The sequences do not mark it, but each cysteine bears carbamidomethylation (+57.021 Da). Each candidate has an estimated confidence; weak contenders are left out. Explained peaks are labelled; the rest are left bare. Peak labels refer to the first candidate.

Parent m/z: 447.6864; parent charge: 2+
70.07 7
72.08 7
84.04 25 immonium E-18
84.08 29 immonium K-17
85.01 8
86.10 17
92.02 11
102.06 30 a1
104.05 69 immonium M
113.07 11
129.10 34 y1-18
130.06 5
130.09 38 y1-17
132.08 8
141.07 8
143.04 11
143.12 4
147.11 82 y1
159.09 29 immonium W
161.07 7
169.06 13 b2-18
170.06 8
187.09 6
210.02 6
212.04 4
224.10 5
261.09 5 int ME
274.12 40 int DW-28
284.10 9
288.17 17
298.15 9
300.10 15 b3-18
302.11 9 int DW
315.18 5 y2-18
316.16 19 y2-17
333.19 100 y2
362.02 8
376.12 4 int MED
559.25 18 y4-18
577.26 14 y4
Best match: EGMEDWK
Confidence: 95%
Modified residues: none
Formula: C38H55N9O14S
Precursor error: -0.7 ppm
Intensity explained: 77%
Bond coverage: 3 of 6
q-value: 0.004
Species: Homo sapiens
Measured neutral mass: 893.358 Da
Specificity: one end was not made by the enzyme
Residues the ladder does not order: E1-M3, E4-D5

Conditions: Sampled organism(s): Homo sapiens. Eccrine sweat from healthy adult volunteers, collected by a standardized pilocarpine iontophoresis method, was profiled by shotgun proteomics to build a deep reference sweat proteome. Individual samples were run in three series, each with a pooled sample analysed in narrow m/z ranges to build a library for match-between-runs. Inter-individual variability was related to sweat secretion parameters. Sample details: material: eccrine sweat; clinical group: healthy. The peptides result from digestion with trypsin. The experiment used Q Exactive Plus as its mass spectrometer. These are deconvoluted peaks, so an ion of higher charge, the precursor included, can appear at its 1+ m/z.